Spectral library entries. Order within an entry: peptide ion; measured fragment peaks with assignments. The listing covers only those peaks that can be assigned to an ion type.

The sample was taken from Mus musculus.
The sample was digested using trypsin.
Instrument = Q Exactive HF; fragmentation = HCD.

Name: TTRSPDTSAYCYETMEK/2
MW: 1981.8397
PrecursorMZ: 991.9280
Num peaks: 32
129.102 456 y1-H2O
130.086 408 y1-NH3
136.076 486 Y immonium
147.113 760 y1
258.145 604 y2-H2O
276.155 742 y2
359.204 352 b3
407.196 580 y3
446.237 231 b4
508.244 963 y4
592.256 214 b11^2
592.757 219 b11^2 isotope
637.282 258 y5
658.315 999 b6
673.788 187 b12^2
738.306 241 b13^2
779.828 262 b14-H2O^2
788.831 213 b14^2
800.342 242 y6
903.359 286 y7
917.431 425 b9
982.925 778 prec-H2O^2
1066.424 172 y8
1080.499 471 b10
1183.504 507 b11
1325.547 398 y11
1346.559 218 b12
1475.618 677 b13
1537.618 199 y13
1576.664 309 b14
1707.697 244 b15
1836.740 389 b16
Reliability: 99%

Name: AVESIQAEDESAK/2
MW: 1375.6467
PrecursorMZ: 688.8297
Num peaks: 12
101.071 999 Q immonium
129.103 137 y1-H2O
143.118 327 a2
147.113 147 y1
171.113 287 b2
201.123 225 y2-NH3
218.150 316 y2
749.332 200 y7
860.355 144 y8-NH3
877.388 184 y8
1077.508 137 y10
1206.544 113 y11
Reliability: 99%

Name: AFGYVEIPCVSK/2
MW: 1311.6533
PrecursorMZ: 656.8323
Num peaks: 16
102.055 241 E immonium
120.081 999 F immonium
129.102 471 y1-H2O
130.086 239 y1-NH3
136.076 730 Y immonium
147.113 465 y1
191.117 491 a2
201.124 269 int(VE-CO)
219.113 226 b2
229.118 125 int(VE)
276.135 272 b3
533.276 713 y5
646.354 147 y6
775.398 262 y7
874.463 280 y8
1094.545 216 y10
Reliability: 99%